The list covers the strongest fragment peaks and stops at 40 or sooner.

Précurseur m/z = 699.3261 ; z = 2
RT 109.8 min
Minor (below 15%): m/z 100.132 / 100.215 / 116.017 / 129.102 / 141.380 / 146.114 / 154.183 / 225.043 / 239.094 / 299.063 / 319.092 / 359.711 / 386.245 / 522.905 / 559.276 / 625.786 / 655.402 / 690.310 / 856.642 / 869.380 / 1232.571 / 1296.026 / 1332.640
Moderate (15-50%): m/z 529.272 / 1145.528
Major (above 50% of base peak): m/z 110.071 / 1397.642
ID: KREN[+0.9840]YQSTHSF
Confidence: uncertain, 60%
Identified fragments:
110.071: imm. H
386.245: a3
529.272: b4
690.310: precursor-18(2+)
869.380: y7
1145.528: b9
1232.571: b10
1397.642: precursor

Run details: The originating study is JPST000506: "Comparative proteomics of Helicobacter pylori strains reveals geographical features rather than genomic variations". Protease used: trypsin.